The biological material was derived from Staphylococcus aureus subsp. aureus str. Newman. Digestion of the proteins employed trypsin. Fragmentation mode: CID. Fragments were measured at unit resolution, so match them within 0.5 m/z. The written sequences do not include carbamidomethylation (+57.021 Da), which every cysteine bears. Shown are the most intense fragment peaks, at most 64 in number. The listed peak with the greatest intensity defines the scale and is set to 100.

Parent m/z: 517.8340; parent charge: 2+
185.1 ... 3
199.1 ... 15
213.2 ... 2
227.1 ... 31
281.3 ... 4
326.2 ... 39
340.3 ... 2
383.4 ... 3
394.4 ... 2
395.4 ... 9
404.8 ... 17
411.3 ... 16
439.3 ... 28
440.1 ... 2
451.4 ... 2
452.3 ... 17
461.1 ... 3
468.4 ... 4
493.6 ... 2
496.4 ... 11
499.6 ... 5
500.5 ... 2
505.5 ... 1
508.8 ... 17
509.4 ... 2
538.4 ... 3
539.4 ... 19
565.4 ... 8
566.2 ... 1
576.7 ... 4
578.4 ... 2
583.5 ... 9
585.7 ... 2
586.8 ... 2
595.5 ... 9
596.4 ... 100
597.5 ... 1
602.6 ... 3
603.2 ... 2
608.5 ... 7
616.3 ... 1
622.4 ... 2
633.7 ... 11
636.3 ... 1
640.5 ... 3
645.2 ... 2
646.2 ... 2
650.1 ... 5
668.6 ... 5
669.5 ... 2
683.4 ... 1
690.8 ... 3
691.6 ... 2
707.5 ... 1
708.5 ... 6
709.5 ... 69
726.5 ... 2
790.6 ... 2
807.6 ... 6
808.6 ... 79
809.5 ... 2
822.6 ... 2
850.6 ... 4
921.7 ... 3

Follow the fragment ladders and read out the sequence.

For precursor m/z 517.8340 and charge 2+: neutral mass 1033.653 Da.

y series (read from the C-terminus; start 19.018, water plus a proton):
y 185.1: +166.1 = residues left unassigned
y 395.4: +210.3 = a gap (could be L/I + P, in either order)
y 452.3: +56.9 = G
y 539.4: +87.1 = S
y 596.4: +57.0 = G
y 709.5: +113.1 = L/I
y 808.6: +99.1 = V
y 921.7: +113.1 = L/I
Interval from the last y ion to the full peptide (MH+): 113.0 = L/I

b ladder from the N-terminus, baseline proton = 1.007:
b2 227.1: +226.1 = a gap (could be E + P, or L/I + L/I, in either order)
b3 326.2: +99.1 = V
b4 439.3: +113.1 = L/I
b5 496.4: +57.1 = G
b6 583.5: +87.1 = S
b7 640.5: +57.0 = G
b9 850.6: +210.1 = a gap (could be L/I + P, in either order)
From the final b ion to the full peptide (MH+, water subtracted): 166.1 = residues left unassigned

These steps get as far as LLVLGSG<gap 210.1><gap 166.1>, leaving the gaps open. Each L may be isoleucine.

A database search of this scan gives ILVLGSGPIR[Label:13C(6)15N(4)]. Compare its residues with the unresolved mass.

PI weighs 210.137, for the gap of 210.1.
R[Label:13C(6)15N(4)] weighs 166.109, for the gap of 166.1.
The whole peptide comes to 1033.652 Da, against 1033.653 measured.

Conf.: near certain, 99%
Marked peaks: 185.1 = y1; 199.1 = a2; 227.1 = b2; 281.3 = y2-NH3; 326.2 = b3; 395.4 = y3; 404.8 = y8++; 411.3 = a4; 439.3 = b4; 452.3 = y4; 468.4 = a5; 496.4 = b5; 508.8 = parent-H2O++; 539.4 = y5; 565.4 = b6-H2O; 578.4 = y6-H2O; 583.5 = b6; 596.4 = y6; 597.5 = y6 13C; 640.5 = b7; 709.5 = y7; 808.6 = y8; 809.5 = y8 13C; 822.6 = a9; 850.6 = b9; 921.7 = y9